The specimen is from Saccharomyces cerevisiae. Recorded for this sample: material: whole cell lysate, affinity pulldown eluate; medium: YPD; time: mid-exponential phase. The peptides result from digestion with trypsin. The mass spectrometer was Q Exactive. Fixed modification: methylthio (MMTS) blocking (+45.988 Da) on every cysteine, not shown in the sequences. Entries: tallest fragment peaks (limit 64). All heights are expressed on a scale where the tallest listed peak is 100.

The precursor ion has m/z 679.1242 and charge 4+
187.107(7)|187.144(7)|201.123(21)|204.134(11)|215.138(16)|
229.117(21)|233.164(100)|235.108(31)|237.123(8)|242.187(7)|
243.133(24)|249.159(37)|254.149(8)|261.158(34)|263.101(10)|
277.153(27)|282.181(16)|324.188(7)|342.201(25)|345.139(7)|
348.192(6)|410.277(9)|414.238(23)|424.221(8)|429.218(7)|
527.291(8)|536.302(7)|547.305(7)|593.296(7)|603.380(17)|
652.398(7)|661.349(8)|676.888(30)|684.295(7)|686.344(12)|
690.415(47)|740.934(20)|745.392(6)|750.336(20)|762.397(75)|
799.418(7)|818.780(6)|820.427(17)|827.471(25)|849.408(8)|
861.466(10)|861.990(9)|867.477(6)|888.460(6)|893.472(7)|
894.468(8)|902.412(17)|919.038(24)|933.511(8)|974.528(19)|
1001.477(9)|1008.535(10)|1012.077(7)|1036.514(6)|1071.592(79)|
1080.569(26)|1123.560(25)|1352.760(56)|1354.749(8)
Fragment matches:
mz,ion
603.380,y5
690.415,y6
827.471,y7
414.238,y7(2+)
974.528,y8
1071.592,y9
536.302,y9(2+)
1352.760,y12
676.888,y12(2+)
740.934,y13(2+)
861.990,y15(2+)
867.477,y22(3+)
261.158,b2
348.192,b3
527.291,y9-H2O(2+)
861.466,b15-H2O(2+)
233.164,a2
187.144,int(LT-CO)
201.123,int(SL)
215.138,int(LT)
235.108,int(FS)
242.187,int(IK)
243.133,int(LE)
282.181,int(PAL)
345.139,int(TEN)
410.277,int(IKPA)
Best match: IFSTENWLEIKPALPFHSLTITR (prob. 0.99)
Mods: none; Matched intensity: 55%; Bond coverage: 11 of 22; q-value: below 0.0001; From protein: Elongator complex protein 2 (ELP2, P42935); Protein positions: 589-611; Species: Saccharomyces cerevisiae; Neutral mass: 2712.468 Da; Residues whose order the peaks leave open: T4-L8, E9-I10, P12-L14, L19-R23